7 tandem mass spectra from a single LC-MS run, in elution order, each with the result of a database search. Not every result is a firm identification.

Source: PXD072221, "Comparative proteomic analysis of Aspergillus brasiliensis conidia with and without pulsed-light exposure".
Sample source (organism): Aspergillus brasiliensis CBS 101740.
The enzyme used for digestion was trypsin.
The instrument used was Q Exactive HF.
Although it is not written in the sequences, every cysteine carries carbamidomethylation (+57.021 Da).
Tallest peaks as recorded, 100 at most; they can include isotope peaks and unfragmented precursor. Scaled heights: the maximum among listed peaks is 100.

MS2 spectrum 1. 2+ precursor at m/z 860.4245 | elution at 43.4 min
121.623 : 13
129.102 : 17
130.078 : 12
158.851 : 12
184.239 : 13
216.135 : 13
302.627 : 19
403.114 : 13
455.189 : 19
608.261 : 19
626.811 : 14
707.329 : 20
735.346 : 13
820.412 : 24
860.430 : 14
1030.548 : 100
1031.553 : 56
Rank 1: FSPNNEPIIVSGSSDR as its M+1 isotope, very likely, 90%
Matched intensity: 61%
Source protein: Uncharacterized protein (ASPBRDRAFT_35035, A0A1L9U4J6)
Organism: Aspergillus brasiliensis
Precursor neutral mass: 1718.834 Da (M+1 peak)
Interpreted peaks:
455.189: internal PNNE
608.261: y6
707.329: y7
820.412: y8
1030.548: y10
1031.553: y10 13C

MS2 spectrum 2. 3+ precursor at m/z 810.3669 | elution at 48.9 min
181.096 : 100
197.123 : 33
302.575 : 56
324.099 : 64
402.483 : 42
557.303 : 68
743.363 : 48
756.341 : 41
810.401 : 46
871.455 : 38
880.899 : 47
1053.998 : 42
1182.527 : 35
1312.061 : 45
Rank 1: YCGSTVGGWDDLVM[+15.9949]KGEPQNAK as its M+1 isotope, toss-up, 40% / YCGSTVGGW[+15.9949]DDLVMKGEPQNAK as its M+1 isotope, long shot, 20%
Precursor neutral mass: 2428.079 Da (M+1 peak)
Interpreted peaks, taking the likeliest candidate:
324.099: b2
557.303: y5
743.363: y7
871.455: y8

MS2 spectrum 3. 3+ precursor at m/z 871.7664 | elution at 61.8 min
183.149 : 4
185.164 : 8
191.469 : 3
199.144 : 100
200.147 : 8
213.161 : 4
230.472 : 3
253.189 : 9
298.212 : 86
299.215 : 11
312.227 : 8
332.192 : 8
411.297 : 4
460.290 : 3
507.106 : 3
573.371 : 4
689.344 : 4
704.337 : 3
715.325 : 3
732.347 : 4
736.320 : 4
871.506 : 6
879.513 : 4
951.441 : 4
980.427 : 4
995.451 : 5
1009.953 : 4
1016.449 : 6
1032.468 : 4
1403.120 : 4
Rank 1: VVVLDMGRIVECGN[+0.9840]PHTLLCSDK, long shot, 30% / VVVLDMGRIVECGNPHTLLCSDK as its M+1 isotope, long shot, 5%
Precursor neutral mass: 2612.277 Da
Interpreted peaks, taking the likeliest candidate:
185.164: internal VL-CO
199.144: b2
200.147: b2 13C
213.161: internal VL
298.212: b3
299.215: b3 13C
312.227: internal VVL
411.297: b4

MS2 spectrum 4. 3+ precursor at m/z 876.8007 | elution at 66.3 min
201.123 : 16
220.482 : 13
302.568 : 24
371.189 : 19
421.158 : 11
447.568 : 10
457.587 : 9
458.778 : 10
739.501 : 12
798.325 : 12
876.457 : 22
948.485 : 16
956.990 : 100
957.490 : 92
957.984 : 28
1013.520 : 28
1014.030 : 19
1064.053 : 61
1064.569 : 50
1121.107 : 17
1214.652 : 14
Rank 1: SLSTITIPETVVND[+14.0157]TDDRQIIQR, long shot, 10% / SLSTITIPETVVNDTD[+14.0157]DRQIIQR, long shot, 10% / SLSTITIPETVVNDTDD[+14.0157]RQIIQR, long shot, 10% / SLSTITIPE[+14.0157]TVVNDTDDRQIIQR, long shot, 5%
Precursor neutral mass: 2627.380 Da
Interpreted peaks, taking the likeliest candidate:
201.123: b2
371.189: b4-H2O
948.485: y16-NH3++
956.990: y16++
957.490: y16++ 13C
957.984: y16++ 13C2
1013.520: y17++
1014.030: y17++ 13C
1064.053: y18++
1214.652: y21++

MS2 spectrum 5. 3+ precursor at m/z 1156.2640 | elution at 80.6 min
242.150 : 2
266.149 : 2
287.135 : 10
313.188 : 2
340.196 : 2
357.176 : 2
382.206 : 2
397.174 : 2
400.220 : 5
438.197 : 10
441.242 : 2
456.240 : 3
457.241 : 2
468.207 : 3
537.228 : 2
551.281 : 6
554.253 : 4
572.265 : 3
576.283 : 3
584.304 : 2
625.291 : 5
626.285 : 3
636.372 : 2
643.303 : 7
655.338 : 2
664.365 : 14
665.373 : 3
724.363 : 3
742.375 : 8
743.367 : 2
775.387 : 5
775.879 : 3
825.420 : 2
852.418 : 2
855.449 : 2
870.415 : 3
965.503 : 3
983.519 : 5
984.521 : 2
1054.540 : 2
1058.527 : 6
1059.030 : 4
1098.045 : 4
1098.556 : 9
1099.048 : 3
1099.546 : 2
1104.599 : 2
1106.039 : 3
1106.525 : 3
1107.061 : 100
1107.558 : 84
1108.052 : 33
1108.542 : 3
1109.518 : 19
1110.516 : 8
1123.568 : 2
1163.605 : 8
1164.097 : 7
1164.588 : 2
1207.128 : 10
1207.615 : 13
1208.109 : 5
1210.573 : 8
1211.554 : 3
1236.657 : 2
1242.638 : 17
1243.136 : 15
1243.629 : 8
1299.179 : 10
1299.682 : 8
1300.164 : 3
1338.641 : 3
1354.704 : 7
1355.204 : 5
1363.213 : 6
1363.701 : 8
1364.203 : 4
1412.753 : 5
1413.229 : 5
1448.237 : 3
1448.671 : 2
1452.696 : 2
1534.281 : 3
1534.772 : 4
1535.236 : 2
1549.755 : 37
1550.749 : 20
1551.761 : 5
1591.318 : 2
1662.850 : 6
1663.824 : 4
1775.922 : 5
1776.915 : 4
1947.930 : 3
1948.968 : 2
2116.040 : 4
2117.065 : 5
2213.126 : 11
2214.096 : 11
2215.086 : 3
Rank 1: unidentified
Precursor neutral mass: 3465.770 Da

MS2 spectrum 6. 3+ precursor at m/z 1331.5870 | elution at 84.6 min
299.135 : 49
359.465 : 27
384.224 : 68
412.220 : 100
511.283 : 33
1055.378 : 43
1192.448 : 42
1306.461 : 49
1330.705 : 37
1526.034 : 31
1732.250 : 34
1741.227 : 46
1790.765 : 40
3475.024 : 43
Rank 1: SPNIVFN[+0.9840]DADIDNAISWANFGIFYNHGQCCCAGSR as its M+1 isotope, long shot, 20% / SPNIVFNDADIDNAISWAN[+0.9840]FGIFYNHGQCCCAGSR as its M+1 isotope, long shot, 15% / SPNIVFNDADIDN[+0.9840]AISWANFGIFYNHGQCCCAGSR as its M+1 isotope, long shot, 15%
Precursor neutral mass: 3991.739 Da (M+1 peak)
Interpreted peaks, taking the likeliest candidate:
299.135: b3
384.224: a4
412.220: b4
511.283: b5
1055.378: y9
1192.448: y10
1306.461: y11
1732.250: y30-H2O++
1741.227: y30++
1790.765: y31++

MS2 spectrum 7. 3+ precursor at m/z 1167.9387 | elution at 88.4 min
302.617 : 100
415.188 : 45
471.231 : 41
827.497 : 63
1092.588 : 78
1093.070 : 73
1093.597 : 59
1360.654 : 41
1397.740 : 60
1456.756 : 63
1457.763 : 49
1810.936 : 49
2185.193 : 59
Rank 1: DAEVTSWTQNALPYIAAIVGDEEAKPIVETLR as its M+2 isotope, toss-up, 55%
Precursor neutral mass: 3500.794 Da (M+2 peak)
Interpreted peaks:
415.188: b4
827.497: y7
1092.588: y20++
1456.756: y13
1457.763: y13 13C